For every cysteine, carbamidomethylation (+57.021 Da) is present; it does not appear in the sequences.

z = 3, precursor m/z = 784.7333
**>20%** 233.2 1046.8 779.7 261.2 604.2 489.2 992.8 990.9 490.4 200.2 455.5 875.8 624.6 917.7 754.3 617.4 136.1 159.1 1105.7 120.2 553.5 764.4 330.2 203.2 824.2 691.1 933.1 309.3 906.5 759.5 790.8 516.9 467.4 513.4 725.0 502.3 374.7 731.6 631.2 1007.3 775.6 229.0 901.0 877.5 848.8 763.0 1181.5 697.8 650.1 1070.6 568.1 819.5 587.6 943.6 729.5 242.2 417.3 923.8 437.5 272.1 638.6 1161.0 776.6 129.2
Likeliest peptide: FLLDMGRDWIIDEMKGSGLR
ID confidence: strong
Precursor mass error: +0.6 ppm | Bond coverage: 6 of 19 | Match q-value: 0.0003 | Protein: NADH-quinone oxidoreductase subunit F (nuoF, A0AAX3WMA2) | Organism: Methylorubrum extorquens | Measured neutral mass: 2351.178 Da | Residues the ladder does not order: F1-L2, L3-R7, D8-W9, I11-D12, E13-M14, K15-R20
Marked peaks: 233.2 is a2, 1046.8 is y18++, 261.2 is b2, 489.2 is y5 or b4, 624.6 is b10++, 617.4 is y6, 159.1 is imm. W, 1105.7 is y10, 120.2 is imm. F, 553.5 is y10++, 877.5 is y8, 568.1 is b9++, 417.3 is b7++

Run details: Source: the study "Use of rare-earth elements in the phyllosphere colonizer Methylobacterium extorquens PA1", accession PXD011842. Organism(s): Methylorubrum extorquens PA1. Conditions of this sample: strain: PA1; material: bacterial cells. Proteins were digested with trypsin. Note that the data were acquired on Orbitrap Fusion with HCD fragmentation. Fragment tolerance: 0.5 m/z.